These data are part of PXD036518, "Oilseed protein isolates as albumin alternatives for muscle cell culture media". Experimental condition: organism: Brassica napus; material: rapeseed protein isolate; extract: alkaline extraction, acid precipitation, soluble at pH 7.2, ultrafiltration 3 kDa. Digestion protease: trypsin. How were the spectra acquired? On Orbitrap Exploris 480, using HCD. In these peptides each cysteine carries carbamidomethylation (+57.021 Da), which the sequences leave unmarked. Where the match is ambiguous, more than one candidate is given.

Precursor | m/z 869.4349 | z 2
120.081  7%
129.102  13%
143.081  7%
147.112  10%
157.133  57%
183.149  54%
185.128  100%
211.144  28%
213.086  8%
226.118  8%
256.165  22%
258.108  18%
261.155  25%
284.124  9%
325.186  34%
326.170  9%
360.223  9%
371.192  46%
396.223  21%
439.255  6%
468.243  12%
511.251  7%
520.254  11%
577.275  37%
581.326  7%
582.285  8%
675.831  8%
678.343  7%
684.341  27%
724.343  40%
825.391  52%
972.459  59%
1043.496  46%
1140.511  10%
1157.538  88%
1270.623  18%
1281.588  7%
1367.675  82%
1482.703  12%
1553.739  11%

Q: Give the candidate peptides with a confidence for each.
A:
1. LAADPINAFTFGCVNK: firm, 99%

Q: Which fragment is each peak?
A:
- y1+, 147.11
- y2+, 261.16
- y3+, 360.22
- y4+, 520.25
- y5+, 577.28
- y6+, 724.34
- y7+, 825.39
- y8+, 972.46
- y9+, 1043.50
- y10+, 1157.54
- y11+, 1270.62
- y12+, 1367.68
- y12++, 684.34
- y13+, 1482.70
- y14+, 1553.74
- b2+, 185.13
- b3+, 256.17
- b4+, 371.19
- b5+, 468.24
- b6+, 581.33
- y1-H2O+, 129.10
- y10-NH3+, 1140.51
- y12-NH3++, 675.83
- b7-NH3+, 678.34
- a2+, 157.13
- internal AA, 143.08
- internal PI-CO, 183.15
- internal PI, 211.14
- internal DP, 213.09
- internal AAD, 258.11
- internal ADP, 284.12
- internal PIN, 325.19
- internal DPI, 326.17
- internal PINA, 396.22
- immonium F, 120.08